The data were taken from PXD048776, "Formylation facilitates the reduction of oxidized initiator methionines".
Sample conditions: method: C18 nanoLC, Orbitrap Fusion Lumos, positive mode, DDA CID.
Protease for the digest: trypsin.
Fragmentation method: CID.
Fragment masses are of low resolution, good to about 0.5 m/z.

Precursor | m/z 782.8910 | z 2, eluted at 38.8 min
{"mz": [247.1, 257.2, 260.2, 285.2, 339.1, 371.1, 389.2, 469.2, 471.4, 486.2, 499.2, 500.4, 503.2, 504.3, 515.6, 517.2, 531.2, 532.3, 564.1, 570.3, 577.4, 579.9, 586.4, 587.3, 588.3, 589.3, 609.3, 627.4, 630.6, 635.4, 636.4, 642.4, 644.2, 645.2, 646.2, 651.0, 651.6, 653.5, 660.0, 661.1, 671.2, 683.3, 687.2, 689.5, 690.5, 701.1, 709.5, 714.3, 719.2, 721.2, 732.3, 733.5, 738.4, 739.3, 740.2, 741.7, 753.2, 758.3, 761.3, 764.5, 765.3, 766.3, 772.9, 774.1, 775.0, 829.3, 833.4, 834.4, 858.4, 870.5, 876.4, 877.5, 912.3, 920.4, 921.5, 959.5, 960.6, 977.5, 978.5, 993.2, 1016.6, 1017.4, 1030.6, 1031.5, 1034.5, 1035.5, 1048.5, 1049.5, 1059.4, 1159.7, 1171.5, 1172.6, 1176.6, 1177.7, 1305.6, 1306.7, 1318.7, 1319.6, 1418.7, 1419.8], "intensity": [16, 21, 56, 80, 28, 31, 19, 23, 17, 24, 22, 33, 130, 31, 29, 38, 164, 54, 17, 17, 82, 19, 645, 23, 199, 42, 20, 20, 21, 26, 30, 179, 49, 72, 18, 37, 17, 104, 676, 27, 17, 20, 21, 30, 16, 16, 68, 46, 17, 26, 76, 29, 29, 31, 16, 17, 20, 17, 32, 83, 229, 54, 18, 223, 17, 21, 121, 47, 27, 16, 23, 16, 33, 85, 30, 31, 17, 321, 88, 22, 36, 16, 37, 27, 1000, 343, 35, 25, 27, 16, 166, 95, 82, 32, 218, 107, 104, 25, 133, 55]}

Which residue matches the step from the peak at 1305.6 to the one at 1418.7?
They sit 113.1 apart, and that matches leucine or isoleucine (L/I) (residue mass 113.1).

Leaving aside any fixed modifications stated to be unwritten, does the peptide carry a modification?
Nope.

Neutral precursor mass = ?
Evaluating 2 × (m/z − 1.00728) gives 1563.767 Da.

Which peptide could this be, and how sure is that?
FVFHGGSGSTAQEIK (very high, 99%)

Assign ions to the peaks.
1034.5 = y11, 660.0 = y13++, 586.4 = y12++, 1035.5 = y11 isotope, 977.5 = y10, 774.1 = precursor-H2O++, 1305.6 = b13, 588.3 = b5 or y5, 1171.5 = y12, 531.2 = b4, 1418.7 = b14, 503.2 = a4, 833.4 = y8, 1306.7 = b13 isotope, 1318.7 = y13, 653.5 = b13++, 1172.6 = y12 isotope, 978.5 = y10 isotope, 920.4 = y9, 1176.6 = b12, 577.4 = y12-H2O++, 732.3 = b7, 709.5 = y14++, 260.2 = y2, 1419.8 = b14 isotope, 532.3 = b4 isotope, 834.4 = y8 isotope, 714.3 = b7-H2O, 517.2 = y4, 1030.6 = b11-H2O, 1016.6 = y11-H2O, 1048.5 = b11, 500.4 = y4-NH3, 1177.7 = b12 isotope, 371.1 = y3-H2O, 689.5 = y6, 921.5 = y9 isotope, 733.5 = b7 isotope, 858.4 = b9-H2O, 1031.5 = b11-H2O isotope, 1049.5 = b11 isotope, 1319.6 = y13 isotope, 876.4 = b9, 499.2 = y4-H2O, 627.4 = b6-H2O, 389.2 = y3, 690.5 = y6 isotope, 877.5 = b9 isotope

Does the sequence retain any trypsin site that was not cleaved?
Missed sites: 0.

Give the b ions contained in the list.
b4, b7, b9, b11, b12, b13 and b14.